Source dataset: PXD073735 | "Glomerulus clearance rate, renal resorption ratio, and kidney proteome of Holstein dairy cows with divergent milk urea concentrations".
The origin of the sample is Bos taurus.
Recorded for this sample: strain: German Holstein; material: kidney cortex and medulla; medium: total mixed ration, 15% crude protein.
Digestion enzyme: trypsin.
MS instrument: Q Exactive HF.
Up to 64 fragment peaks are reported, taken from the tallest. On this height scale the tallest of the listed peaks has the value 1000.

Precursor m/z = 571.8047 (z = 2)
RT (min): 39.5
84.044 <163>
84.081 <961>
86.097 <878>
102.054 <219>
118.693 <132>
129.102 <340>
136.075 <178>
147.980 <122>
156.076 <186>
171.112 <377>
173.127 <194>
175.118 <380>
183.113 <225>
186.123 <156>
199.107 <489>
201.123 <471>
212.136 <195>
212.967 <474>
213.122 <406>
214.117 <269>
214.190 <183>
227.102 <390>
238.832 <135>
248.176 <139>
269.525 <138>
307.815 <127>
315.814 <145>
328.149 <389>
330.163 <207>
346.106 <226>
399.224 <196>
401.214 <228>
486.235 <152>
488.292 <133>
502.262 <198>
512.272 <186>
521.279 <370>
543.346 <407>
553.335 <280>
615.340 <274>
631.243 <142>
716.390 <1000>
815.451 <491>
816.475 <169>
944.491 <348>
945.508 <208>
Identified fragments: [(175.118, "y1 +R"), (401.214, "y3 +PE"), (502.262, "y4 +T"), (615.340, "y5 +L"), (716.390, "y6 +T"), (815.451, "y7 +V"), (944.491, "y8 +E"), (521.279, "y9 2+ +P"), (199.107, "b2 +TP"), (328.149, "b3 +E"), (399.224, "y7-H2O 2+"), (512.272, "y9-H2O 2+"), (171.112, "a2"), (173.127, "int. VT-CO"), (183.113, "int. VT-H2O"), (201.123, "int. VT"), (227.102, "int. PE"), (330.163, "int. EVT"), (84.044, "immonium E-H2O"), (86.097, "immonium L/I"), (102.054, "immonium E")]
Peptide candidates:
#1 TPEVTLTPER, probability 0.99
Theoretical neutral mass: 1141.5979 Da; Backbone bonds with an ion: 8 of 9; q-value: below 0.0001; Taxon: Bos taurus; Residues the ladder does not order: P8-E9